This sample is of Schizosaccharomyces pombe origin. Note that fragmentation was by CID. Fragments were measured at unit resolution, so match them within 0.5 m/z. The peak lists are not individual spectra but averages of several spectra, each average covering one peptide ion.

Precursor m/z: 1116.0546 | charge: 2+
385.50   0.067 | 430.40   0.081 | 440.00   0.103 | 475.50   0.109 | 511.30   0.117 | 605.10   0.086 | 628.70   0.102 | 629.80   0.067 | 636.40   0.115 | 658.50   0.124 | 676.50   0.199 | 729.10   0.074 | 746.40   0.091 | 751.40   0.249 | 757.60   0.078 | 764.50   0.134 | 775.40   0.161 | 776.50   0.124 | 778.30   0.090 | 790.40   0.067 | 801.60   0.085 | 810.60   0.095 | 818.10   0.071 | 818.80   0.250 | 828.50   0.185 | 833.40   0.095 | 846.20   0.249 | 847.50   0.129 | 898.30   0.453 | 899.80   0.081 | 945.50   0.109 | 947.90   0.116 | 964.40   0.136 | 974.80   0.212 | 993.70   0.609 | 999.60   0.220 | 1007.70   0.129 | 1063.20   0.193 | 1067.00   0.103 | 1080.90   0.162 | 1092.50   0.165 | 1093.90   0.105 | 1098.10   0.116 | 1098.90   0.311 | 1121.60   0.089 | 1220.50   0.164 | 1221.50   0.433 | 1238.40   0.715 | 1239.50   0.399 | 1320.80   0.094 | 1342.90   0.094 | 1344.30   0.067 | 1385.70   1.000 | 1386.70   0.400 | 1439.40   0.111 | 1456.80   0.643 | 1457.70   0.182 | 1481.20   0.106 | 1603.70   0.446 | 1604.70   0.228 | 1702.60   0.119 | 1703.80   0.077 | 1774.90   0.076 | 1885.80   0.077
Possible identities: {"VTGAEAVFAFQPDFFEQSLK": "near certain"}
Chemical formula: C105H151N23O31; Matched intensity: 60%; Cleavages seen: 9 of 19; Species: Schizosaccharomyces pombe; Residues the ladder does not order: V1-A6, P12-D13, F15-E16, Q17-K20
Ions assigned: 475.50 is y4; 511.30 is b6-H2O; 729.10 is y12^2; 751.40 is y6; 757.60 is b8-H2O; 775.40 is b8; 828.50 is b9-H2O; 846.20 is b9; 898.30 is y7; 993.70 is b10; 1092.50 is y9-H2O; 1121.60 is b11; 1220.50 is y10-H2O; 1221.50 is y10-NH3; 1238.40 is y10; 1239.50 is y10+i; 1385.70 is y11; 1386.70 is y11+i; 1456.80 is y12; 1457.70 is y12+i; 1603.70 is y13; 1604.70 is y13+i; 1702.60 is y14; 1885.80 is y16-NH3